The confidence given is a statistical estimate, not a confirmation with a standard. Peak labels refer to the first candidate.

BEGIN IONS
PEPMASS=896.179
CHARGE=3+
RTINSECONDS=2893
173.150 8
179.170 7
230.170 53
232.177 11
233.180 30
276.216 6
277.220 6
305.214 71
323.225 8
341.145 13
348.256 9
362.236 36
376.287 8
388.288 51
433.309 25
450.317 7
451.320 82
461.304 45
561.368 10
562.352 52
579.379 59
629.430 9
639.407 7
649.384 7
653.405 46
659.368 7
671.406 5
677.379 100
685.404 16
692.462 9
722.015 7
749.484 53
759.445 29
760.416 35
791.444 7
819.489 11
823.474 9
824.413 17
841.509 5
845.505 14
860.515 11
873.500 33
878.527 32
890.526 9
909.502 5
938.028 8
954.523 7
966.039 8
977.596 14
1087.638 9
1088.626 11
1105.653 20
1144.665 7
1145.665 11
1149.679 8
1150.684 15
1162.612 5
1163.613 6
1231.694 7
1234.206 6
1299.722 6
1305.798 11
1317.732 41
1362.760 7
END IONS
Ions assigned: y1 = 451.320, y2 = 579.379, y3 = 692.462, y4 = 749.484, y5 = 878.527, y6 = 977.596, y7 = 1105.653, y9 = 1317.732, y9 2+ = 659.368, b1 = 362.236, b2 = 461.304, b3 = 562.352, b4 = 677.379, b5 = 824.413, b7 2+ = 685.404, b9 2+ = 791.444, y2-H2O = 561.368, y5-H2O = 860.515, y7-H2O = 1087.638, y7-NH3 = 1088.626, y9-H2O = 1299.722, b5-CH4SO = 760.416, b6-CH4SO = 873.500, b7-CH4SO = 1305.798, a2 = 433.309, a4 = 649.384, int PDQ = 341.145, tag ion = 305.214
Match: [+304.2071]-GVTDM[+15.9949]IK[+304.2071]PDQVEGIQK[+304.2071]
ID confidence: firm, 99%
Modified residues: a TMTpro tag on the N-terminus, oxidation on M5, a TMTpro tag on K7 and a TMTpro tag on K16; Elemental formula: C99[13C]21H203N23[15N]6O36S; Theoretical neutral mass: 2685.5193 Da; Explained intensity: 65%; Cleavages seen: 13 of 15; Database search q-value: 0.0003; From protein: Kinectin 1 (Ktn1, A0A8I6A4W2); Protein positions: 252-267; Protein's organism: Rattus norvegicus; Precursor neutral mass: 2685.515 Da; Residues the ladder does not order: I6-K7, P8-D9

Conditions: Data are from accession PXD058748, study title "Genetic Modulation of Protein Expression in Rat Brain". The specimen is from Rattus norvegicus. Sample details: material: whole brain. The protein sample was treated with trypsin for digestion. Tandem mass spectra were obtained on Orbitrap Fusion by means of HCD fragmentation.